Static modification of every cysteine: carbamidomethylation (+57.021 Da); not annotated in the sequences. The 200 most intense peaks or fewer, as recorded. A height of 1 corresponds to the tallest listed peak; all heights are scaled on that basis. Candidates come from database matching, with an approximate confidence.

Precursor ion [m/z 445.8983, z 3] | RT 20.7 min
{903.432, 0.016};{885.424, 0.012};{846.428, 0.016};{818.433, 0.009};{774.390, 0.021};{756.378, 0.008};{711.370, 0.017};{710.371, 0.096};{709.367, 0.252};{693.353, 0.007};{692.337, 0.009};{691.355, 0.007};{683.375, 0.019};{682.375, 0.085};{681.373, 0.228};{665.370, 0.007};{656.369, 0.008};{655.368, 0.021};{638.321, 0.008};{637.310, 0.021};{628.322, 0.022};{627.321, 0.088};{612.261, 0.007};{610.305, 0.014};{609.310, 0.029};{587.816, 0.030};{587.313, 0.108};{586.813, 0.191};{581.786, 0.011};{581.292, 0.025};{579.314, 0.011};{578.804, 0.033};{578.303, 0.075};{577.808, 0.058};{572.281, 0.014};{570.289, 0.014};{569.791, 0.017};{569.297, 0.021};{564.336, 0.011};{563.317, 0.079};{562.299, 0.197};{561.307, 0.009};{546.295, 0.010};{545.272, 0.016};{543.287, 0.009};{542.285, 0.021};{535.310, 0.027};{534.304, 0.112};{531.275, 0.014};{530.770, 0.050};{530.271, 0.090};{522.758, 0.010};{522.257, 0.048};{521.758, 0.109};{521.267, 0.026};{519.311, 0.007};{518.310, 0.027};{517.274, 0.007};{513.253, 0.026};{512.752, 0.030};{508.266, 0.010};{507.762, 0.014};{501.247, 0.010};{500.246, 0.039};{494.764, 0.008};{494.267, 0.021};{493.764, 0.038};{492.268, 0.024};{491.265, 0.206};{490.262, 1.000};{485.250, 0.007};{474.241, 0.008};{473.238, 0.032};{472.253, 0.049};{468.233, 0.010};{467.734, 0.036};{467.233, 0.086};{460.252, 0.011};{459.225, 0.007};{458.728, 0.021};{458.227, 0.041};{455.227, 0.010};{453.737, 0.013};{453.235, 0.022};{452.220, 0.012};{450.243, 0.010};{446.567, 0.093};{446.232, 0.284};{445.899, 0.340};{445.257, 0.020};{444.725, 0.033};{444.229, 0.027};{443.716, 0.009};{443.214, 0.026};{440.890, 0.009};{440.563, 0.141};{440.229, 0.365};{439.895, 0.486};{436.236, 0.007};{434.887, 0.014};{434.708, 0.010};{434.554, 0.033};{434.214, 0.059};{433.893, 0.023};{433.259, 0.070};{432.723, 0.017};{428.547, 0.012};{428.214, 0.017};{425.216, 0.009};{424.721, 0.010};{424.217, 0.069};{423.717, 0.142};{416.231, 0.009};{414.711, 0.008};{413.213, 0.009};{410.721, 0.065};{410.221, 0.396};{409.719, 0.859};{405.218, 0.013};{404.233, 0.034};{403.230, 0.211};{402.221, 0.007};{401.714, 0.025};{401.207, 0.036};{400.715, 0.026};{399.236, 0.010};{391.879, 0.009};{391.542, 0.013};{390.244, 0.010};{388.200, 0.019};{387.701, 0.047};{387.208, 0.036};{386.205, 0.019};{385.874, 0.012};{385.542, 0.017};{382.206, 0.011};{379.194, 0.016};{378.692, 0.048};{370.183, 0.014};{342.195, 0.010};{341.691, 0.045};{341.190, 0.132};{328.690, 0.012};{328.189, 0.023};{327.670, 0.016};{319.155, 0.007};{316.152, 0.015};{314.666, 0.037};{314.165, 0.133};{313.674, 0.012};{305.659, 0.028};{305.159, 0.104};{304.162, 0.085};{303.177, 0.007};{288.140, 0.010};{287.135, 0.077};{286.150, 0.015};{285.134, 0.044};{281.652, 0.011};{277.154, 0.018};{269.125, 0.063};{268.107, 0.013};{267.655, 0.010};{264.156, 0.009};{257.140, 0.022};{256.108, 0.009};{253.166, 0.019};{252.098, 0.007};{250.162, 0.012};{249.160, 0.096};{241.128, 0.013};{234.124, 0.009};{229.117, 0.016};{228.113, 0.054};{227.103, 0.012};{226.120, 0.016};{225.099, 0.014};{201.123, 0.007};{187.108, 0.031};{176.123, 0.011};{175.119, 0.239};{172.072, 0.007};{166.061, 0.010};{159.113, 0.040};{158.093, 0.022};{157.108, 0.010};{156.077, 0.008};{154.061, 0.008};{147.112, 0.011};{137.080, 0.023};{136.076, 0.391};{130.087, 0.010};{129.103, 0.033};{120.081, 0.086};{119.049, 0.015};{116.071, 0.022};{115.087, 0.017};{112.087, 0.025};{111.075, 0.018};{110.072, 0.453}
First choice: YLREFHSVER (0.99)
PTMs: none
Monoisotopic mass: 1334.6731 Da
Cleavages seen: 9 of 9
Stretches of unproven order: none
Ions assigned:
m/z 110.072: imm(H)
m/z 111.075: imm(H) 13C
m/z 112.087: imm(R-NH3)
m/z 120.081: imm(F)
m/z 136.076: imm(Y)
m/z 137.080: imm(Y) 13C
m/z 157.108: y1-H2O
m/z 158.093: y1-NH3
m/z 159.113: internal SV-CO
m/z 175.119: y1
m/z 176.123: y1 13C
m/z 187.108: internal SV
m/z 201.123: internal VE-CO
m/z 225.099: internal HS
m/z 229.117: internal VE
m/z 249.160: a2
m/z 250.162: a2 13C
m/z 257.140: internal FH-CO
m/z 277.154: b2
m/z 281.652: b4++
m/z 285.134: internal FH
m/z 286.150: y2-H2O
m/z 287.135: y2-NH3
m/z 288.140: y2-NH3 13C
m/z 304.162: y2
m/z 305.159: y5-H2O++
m/z 305.659: y5-H2O++ 13C
m/z 314.165: y5++
m/z 314.666: y5++ 13C
m/z 316.152: internal SVE
m/z 378.692: y6-H2O++
m/z 379.194: y6-H2O++ 13C
m/z 386.205: y3-NH3
m/z 387.701: y6++
m/z 388.200: y6++ 13C
m/z 391.542: y9+++
m/z 391.879: y9+++ 13C
m/z 399.236: internal LRE
m/z 403.230: y3
m/z 404.233: y3 13C
m/z 414.711: b6-H2O++
m/z 416.231: b3-NH3
m/z 423.717: b6++
m/z 424.217: b6++ 13C
m/z 424.721: b6++ 13C2
m/z 433.259: b3
m/z 439.895: prec-H2O+++
m/z 440.229: prec-H2O+++ 13C
m/z 440.563: prec-H2O+++ 13C2
m/z 443.214: y7-H2O++
m/z 443.716: y7-H2O++ 13C
m/z 445.899: prec+++
m/z 446.232: prec+++ 13C
m/z 446.567: prec+++ 13C2
m/z 452.220: y7++
m/z 458.227: b7-H2O++
m/z 458.728: b7-H2O++ 13C
m/z 459.225: b7-H2O++ 13C2
m/z 467.233: b7++
m/z 467.734: b7++ 13C
m/z 468.233: b7++ 13C2
m/z 472.253: y4-H2O
m/z 473.238: y4-NH3
m/z 474.241: y4-NH3 13C
m/z 490.262: y4
m/z 491.265: y4 13C
m/z 492.268: y4 13C2
m/z 507.762: b8-H2O++
m/z 508.266: b8-H2O++ 13C
m/z 521.267: y8-H2O++
m/z 521.758: y8-NH3++
m/z 522.257: y8-NH3++ 13C
m/z 522.758: y8-NH3++ 13C2
m/z 530.271: y8++
m/z 530.770: y8++ 13C
m/z 531.275: y8++ 13C2
m/z 534.304: a4
m/z 535.310: a4 13C
m/z 545.272: b4-NH3
m/z 562.299: b4
m/z 572.281: b9-H2O++
m/z 577.808: y9-H2O++
m/z 578.303: y9-NH3++
m/z 578.804: y9-NH3++ 13C
m/z 581.292: b9++
m/z 586.813: y9++
m/z 587.313: y9++ 13C
m/z 587.816: y9++ 13C2
m/z 609.310: y5-H2O
m/z 627.321: y5
m/z 628.322: y5 13C
m/z 681.373: a5
m/z 682.375: a5 13C
m/z 683.375: a5 13C2
m/z 691.355: b5-H2O
m/z 692.337: b5-NH3
m/z 709.367: b5
m/z 710.371: b5 13C
m/z 711.370: b5 13C2
m/z 756.378: y6-H2O
m/z 774.390: y6
m/z 818.433: a6
m/z 846.428: b6
m/z 885.424: y7-H2O
m/z 903.432: y7

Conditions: Recorded for this sample: run type: standard. Dissociation method: HCD. These are synthetic peptides, not a digest.